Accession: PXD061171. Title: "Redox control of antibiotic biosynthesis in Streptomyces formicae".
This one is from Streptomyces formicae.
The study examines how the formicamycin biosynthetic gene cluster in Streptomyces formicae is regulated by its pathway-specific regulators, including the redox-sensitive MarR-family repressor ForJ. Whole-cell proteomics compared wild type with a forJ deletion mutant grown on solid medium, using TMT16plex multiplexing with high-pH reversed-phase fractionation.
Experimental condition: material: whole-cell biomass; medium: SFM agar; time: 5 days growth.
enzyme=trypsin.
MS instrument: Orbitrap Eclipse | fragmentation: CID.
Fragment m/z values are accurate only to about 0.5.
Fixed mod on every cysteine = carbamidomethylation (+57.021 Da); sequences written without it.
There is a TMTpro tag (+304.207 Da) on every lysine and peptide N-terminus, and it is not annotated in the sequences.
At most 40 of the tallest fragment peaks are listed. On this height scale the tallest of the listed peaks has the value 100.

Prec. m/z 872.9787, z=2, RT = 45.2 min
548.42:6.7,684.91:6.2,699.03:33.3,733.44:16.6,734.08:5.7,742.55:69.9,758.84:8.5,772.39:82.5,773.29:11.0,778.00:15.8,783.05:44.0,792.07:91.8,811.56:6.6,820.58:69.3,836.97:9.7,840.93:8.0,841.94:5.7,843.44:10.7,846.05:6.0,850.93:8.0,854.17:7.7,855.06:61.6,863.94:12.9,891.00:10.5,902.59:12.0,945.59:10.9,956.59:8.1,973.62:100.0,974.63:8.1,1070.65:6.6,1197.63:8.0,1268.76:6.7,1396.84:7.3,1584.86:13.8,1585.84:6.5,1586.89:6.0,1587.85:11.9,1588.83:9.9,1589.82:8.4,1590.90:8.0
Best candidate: SRPGTVAPPTQSVGS
Confidence: confident, 99%
Mods: only the fixed ones
Monoisotopic mass: 1743.9440 Da
Error: -0.7 ppm
Matched intensity: 66%
Cleavages seen: 9 of 14
Source protein: Lipoprotein (KY5_5034c, A0A291QEL8)
Protein positions: 186-200
Protein's organism: Streptomyces formicae
Residues the ladder does not order: S1-R2, P3-V6, P9-T10
Annotated peaks:
548.42:6.7 "b2",684.91:6.2 "?",699.03:33.3 "b11^2",733.44:16.6 "?",734.08:5.7 "?",742.55:69.9 "b12^2",758.84:8.5 "?",772.39:82.5 "y8",773.29:11.0 "y8 13C",778.00:15.8 "?",783.05:44.0 "?",792.07:91.8 "b13^2",811.56:6.6 "?",820.58:69.3 "b14^2",836.97:9.7 "?",840.93:8.0 "?",841.94:5.7 "?",843.44:10.7 "y9",846.05:6.0 "?",850.93:8.0 "?",854.17:7.7 "?",855.06:61.6 "?",863.94:12.9 "prec-H2O^2",891.00:10.5 "?",902.59:12.0 "b6",945.59:10.9 "a7",956.59:8.1 "b7-NH3",973.62:100.0 "b7",974.63:8.1 "b7 13C",1070.65:6.6 "b8",1197.63:8.0 "y13",1268.76:6.7 "b10",1396.84:7.3 "b11",1584.86:13.8 "?",1585.84:6.5 "?",1586.89:6.0 "?",1587.85:11.9 "?",1588.83:9.9 "?",1589.82:8.4 "?",1590.90:8.0 "?"